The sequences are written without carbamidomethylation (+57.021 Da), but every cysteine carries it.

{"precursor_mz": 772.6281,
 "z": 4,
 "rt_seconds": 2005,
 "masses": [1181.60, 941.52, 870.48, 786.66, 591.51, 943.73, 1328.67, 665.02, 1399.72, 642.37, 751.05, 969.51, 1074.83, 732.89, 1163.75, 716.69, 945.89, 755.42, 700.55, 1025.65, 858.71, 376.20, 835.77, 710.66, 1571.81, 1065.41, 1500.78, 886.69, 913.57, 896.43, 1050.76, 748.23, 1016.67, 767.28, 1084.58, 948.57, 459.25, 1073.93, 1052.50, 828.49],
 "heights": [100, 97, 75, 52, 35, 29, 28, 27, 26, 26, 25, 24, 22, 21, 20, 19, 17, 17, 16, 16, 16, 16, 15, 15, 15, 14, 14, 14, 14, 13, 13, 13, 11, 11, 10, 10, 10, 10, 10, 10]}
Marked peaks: y8+ = 969.51; y9+ = 1084.58; y10+ = 1181.60; y11+ = 1328.67; y11++ = 665.02; y12+ = 1399.72; y13+ = 1500.78; y13++ = 751.05; y14+ = 1571.81; y14++ = 786.66; y16++ = 886.69; y18++ = 1025.65; y19++ = 1073.93; y19+++ = 716.69; b6+ = 642.37; b7+ = 755.42; b8+ = 870.48; b9+ = 941.52; y18-H2O++ = 1016.67; y16+++ or y10++ = 591.51; y12++ or b13-H2O++ = 700.55; y15++ or b16-H2O++ = 835.77
Assignment: AIRDGEIDAPYDTVATAFPDSSERYLSK
Confidence in the match: 0.99
Modified residues: none
Molecular formula: C135H207N35O48
Calculated mass: 3086.4833 Da
Explained intensity: 71%
Stretches of unproven order: A1-E6, Y11-D12, T13-V14, S21-K28

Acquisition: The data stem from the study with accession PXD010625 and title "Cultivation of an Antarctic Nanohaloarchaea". Digested with trypsin. Which instrument? Orbitrap Fusion Lumos. Fragment tolerance: 0.5 m/z.